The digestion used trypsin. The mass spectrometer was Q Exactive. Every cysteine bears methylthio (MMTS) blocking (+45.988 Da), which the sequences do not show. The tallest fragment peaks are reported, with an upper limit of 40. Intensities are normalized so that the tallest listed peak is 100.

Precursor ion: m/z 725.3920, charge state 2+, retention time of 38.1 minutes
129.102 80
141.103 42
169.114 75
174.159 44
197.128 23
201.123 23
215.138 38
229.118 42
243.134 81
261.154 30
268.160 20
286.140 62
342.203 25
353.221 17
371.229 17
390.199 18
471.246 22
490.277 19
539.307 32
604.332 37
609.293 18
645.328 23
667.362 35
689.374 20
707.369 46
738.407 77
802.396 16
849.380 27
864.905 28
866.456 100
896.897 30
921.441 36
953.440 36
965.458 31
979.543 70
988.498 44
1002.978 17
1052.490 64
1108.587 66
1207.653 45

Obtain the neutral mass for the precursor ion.
The value is 1448.769 Da, the product of (m/z − 1.00728) and 2.

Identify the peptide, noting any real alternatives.
#1 LEVELQAQHNLR, 99%

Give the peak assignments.
201.123: int(EV-CO), 215.138: a2, 229.118: int(EV), 243.134: b2, 342.203: b3, 471.246: b4, 490.277: y8²⁺, 539.307: y4, 604.332: y10²⁺, 667.362: y5, 738.407: y6, 866.456: y7, 979.543: y8, 1108.587: y9, 1207.653: y10

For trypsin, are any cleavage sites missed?
None.